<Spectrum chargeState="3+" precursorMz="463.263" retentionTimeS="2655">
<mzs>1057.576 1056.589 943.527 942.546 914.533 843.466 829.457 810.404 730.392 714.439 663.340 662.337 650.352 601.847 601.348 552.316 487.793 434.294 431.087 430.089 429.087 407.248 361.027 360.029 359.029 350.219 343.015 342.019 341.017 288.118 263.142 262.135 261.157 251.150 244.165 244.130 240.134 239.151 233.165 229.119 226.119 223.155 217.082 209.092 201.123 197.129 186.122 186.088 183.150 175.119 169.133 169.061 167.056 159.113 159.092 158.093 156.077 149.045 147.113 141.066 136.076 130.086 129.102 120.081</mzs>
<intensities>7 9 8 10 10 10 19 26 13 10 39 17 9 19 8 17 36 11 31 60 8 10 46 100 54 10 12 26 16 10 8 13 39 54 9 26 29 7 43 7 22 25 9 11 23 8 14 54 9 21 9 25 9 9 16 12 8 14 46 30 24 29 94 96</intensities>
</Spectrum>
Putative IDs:
  ANVEVRPTFINK [0.90]
Share of listed intensity explained: 33%; Bond coverage: 5 of 11; Protein match: Trehalose-phosphatase (SEUCBS140593_003046, A0ABP0BBH4)
Annotated peaks: 120.08 is immonium F, 129.10 is y1-H2O+, 130.09 is y1-NH3+, 147.11 is y1+, 158.09 is a2+, 169.06 is b2-NH3+, 186.09 is b2+, 244.13 is y2-NH3+, 261.16 is y2+, 487.79 is y8++, 552.32 is y9++, 601.85 is y10++, 650.35 is y11-NH3++

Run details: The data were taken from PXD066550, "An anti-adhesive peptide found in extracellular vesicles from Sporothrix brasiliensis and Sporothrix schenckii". The material is from Sporothrix sp. Digestion protease: trypsin. These are HCD spectra acquired on Orbitrap Exploris 480.